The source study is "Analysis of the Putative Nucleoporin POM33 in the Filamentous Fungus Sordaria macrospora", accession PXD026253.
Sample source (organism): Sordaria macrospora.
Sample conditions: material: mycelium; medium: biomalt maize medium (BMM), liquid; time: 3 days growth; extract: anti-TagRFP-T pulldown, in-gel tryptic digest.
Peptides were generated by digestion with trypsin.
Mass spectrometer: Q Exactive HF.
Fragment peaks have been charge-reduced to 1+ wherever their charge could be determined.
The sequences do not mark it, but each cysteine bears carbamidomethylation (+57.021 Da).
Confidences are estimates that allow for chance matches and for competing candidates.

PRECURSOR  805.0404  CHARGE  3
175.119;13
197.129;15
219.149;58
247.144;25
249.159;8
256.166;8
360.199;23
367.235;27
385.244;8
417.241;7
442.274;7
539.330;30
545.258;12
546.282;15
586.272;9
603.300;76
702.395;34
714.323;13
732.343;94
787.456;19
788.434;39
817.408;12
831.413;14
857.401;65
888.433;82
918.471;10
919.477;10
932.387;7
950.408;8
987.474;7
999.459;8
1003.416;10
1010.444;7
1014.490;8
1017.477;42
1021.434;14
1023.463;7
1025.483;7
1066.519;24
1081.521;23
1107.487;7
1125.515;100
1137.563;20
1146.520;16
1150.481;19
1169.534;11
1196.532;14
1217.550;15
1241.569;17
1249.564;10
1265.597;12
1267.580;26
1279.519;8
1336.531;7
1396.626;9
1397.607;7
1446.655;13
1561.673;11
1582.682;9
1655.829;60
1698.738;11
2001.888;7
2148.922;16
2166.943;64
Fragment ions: y(1)+ at 175.119 | y(3)+ at 360.199 | y(4)+ at 546.282 | y(5)+ at 603.300 | y(6)+ at 732.343 | y(7)+ at 831.413 | y(8)+ at 888.433 | y(9)+ at 1017.477 | y(10)+ at 1146.520 | y(11)+ at 1217.550 | y(14)+ at 1446.655 | y(15)+ at 1561.673 | y(16)+ at 1698.738 | y(19)++ at 1010.444 | y(20)+ at 2166.943 | b(2)+ at 247.144 | b(10)+ at 1125.515 | b(11)+ at 1196.532 | b(12)+ at 1267.580 | b(13)+ at 1396.626 | b(15)+ at 1582.682 | y(5)-NH3+ at 586.272 | y(6)-H2O+ at 714.323 | y(9)-H2O+ at 999.459 | y(19)-H2O+ at 2001.888 | y(20)-H2O+ at 2148.922 | b(10)-H2O+ at 1107.487 | b(12)-H2O+ at 1249.564 | a(2)+ at 219.149
Top candidate: FVFGTYHDGTAAEEGVEGWGQR
Reliability: 0.90
Next best: none
PTMs: none
Monoisotopic mass: 2412.0771 Da
Precursor mass error: +9.2 ppm
Intensity explained: 58%
Cleavages seen: 16 of 21
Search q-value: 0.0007
From protein: Uncharacterized protein (SMACR_06920, A0A8S8ZU86)
Residues: 232-253